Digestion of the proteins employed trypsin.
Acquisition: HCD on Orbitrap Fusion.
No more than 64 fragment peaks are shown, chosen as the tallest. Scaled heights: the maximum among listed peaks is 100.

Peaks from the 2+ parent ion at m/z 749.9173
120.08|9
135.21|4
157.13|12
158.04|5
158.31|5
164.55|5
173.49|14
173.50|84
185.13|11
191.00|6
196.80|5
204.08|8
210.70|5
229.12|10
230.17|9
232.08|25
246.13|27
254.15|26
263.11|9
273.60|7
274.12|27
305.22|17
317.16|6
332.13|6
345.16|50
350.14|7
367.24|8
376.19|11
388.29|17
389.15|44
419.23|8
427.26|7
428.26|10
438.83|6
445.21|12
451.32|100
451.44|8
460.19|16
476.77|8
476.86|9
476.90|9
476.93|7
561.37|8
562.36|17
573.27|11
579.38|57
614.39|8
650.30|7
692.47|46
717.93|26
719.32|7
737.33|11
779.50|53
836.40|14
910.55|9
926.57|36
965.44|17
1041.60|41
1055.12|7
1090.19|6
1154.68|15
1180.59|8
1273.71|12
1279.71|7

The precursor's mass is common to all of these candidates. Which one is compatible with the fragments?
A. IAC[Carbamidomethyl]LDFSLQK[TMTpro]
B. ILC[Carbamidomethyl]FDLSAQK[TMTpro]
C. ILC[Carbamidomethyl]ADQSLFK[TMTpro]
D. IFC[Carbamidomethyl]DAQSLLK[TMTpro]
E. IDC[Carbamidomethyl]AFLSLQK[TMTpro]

A
In terms of matched b and y ions, the counts are 10 for A, 2 for B, 4 for C, 1 for D and 7 for E.

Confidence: 99%
Identified fragments: 451.32 y(1) | 579.38 y(2) | 779.50 y(4) | 345.16 b(3) | 692.47 y(3) | 389.15 internal-C[Carbamidomethyl]LD | 1041.60 y(6) | 926.57 y(5) | 274.12 internal-C[Carbamidomethyl]L | 246.13 internal-C[Carbamidomethyl]L-CO | 232.08 internal-AC[Carbamidomethyl] | 562.36 y(2)-NH3 | 305.22 whole tag | 460.19 internal-AC[Carbamidomethyl]LD | 1154.68 y(7) | 157.13 a(2) | 376.19 internal-LDF | 185.13 b(2) | 573.27 b(5) | 229.12 internal-LD | 263.11 internal-DF | 120.08 Imm-F | 204.08 internal-AC[Carbamidomethyl]-CO | 561.37 y(2)-H2O | 350.14 internal-DFS | 317.16 a(3) | 332.13 internal-DFS-H2O